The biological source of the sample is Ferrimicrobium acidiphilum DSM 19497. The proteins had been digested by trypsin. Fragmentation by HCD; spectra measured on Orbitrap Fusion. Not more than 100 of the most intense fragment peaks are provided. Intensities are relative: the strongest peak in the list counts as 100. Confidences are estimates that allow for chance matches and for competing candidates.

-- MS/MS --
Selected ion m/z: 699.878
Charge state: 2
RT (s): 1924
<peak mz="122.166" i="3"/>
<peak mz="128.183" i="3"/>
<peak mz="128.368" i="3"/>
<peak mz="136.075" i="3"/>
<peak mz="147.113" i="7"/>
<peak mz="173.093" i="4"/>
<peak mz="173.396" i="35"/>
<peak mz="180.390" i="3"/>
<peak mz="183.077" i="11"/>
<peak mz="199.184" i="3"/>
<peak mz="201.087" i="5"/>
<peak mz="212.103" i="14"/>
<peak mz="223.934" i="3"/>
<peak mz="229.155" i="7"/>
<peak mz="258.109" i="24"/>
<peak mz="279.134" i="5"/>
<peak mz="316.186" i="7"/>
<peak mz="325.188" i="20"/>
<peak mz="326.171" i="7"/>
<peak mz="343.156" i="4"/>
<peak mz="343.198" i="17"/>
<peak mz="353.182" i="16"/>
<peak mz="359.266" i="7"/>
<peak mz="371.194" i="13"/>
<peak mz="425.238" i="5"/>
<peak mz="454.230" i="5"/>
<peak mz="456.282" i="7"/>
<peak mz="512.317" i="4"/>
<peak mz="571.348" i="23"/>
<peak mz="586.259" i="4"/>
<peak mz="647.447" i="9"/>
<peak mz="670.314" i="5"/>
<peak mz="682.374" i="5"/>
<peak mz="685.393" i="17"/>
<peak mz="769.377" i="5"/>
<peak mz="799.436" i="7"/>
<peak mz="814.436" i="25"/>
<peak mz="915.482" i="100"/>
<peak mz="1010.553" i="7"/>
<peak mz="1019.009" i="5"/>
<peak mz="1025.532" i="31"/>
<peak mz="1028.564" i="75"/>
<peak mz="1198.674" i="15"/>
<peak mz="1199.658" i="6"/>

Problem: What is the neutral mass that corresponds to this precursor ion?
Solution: 1397.741 Da. Working: subtract the proton mass 1.00728 from the m/z, then multiply by 2.

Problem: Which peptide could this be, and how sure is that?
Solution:
#1 EAGLLTENPDLVK	99%

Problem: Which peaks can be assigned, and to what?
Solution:
mz,ion
147.113,y1
359.266,y3
571.348,y5
685.393,y6
343.198,y6^2
814.436,y7
915.482,y8
1028.564,y9
1198.674,y11
201.087,b2
258.109,b3
371.194,b4
229.155,y2-NH3
456.282,y4-H2O
1010.553,y9-H2O
183.077,b2-H2O
353.182,b4-H2O
173.093,a2
212.103,int NP
326.171,int PDL
425.238,int PDLV

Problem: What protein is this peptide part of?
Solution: Glucokinase (glkA, A0A0D8FYT2), residues 182 to 194.

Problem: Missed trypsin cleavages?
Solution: No, none.

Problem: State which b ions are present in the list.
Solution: b2, b3 and b4.